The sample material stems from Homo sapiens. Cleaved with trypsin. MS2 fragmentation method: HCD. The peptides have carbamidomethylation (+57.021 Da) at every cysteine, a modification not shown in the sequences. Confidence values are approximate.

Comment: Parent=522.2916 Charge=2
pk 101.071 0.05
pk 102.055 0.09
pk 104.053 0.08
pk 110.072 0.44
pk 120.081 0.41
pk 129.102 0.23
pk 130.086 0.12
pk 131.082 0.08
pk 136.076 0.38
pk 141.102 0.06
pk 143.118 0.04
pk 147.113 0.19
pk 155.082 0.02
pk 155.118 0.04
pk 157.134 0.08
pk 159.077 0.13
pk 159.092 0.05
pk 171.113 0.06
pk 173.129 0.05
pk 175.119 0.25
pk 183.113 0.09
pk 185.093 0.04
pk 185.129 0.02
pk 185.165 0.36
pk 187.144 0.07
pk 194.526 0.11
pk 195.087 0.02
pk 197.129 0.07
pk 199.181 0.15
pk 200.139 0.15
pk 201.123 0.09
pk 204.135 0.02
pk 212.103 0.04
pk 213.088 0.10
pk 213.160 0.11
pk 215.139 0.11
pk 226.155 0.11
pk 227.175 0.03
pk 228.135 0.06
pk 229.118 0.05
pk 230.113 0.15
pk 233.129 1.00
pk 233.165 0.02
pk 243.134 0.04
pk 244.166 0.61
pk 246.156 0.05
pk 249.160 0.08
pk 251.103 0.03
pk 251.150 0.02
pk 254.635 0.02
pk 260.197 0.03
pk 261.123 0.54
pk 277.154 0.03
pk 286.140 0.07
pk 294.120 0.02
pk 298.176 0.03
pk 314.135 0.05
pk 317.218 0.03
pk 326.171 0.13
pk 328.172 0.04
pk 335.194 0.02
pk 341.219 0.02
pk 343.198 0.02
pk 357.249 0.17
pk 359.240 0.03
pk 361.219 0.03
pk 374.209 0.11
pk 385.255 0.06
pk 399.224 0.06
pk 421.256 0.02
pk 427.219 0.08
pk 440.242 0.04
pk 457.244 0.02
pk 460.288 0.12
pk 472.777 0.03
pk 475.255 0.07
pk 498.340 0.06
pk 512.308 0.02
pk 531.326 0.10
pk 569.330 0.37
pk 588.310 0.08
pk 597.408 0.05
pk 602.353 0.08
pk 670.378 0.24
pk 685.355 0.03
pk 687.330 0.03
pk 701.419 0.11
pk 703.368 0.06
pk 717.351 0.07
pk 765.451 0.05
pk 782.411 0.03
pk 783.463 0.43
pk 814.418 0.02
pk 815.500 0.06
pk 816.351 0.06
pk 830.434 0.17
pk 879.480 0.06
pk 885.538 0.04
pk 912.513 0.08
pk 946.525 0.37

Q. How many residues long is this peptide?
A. It contains 9 residues.

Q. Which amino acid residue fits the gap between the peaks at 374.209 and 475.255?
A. The step is 101.046; threonine (T) has residue mass 101.048 and matches it.

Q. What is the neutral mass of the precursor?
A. Subtract 1.00728 from the m/z and multiply the result by 2: 1042.569 Da.

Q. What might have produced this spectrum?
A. PYLTPDLPK (confidence 0.99)

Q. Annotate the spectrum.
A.
| m/z | ion |
|---|---|
| 129.10 | y1-H2O |
| 130.09 | y1-NH3 |
| 136.08 | immonium Y |
| 147.11 | y1 |
| 185.09 | internal PD-CO |
| 187.14 | internal LT-CO |
| 197.13 | internal LT-H2O |
| 201.12 | internal DL-CO |
| 213.09 | internal PD |
| 215.14 | internal LT |
| 226.16 | y2-H2O |
| 229.12 | internal DL |
| 233.13 | a2 |
| 244.17 | y2 |
| 249.16 | internal YL-CO |
| 261.12 | b2 |
| 277.15 | internal YL |
| 314.14 | internal TPD |
| 326.17 | internal PDL |
| 357.25 | y3 |
| 374.21 | b3 |
| 427.22 | internal LTPD |
| 457.24 | b4-H2O |
| 475.26 | b4 |
| 569.33 | y5 |
| 670.38 | y6 |
| 687.33 | b6 |
| 765.45 | y7-H2O |
| 782.41 | b7-H2O |
| 783.46 | y7 |
| 946.53 | y8 |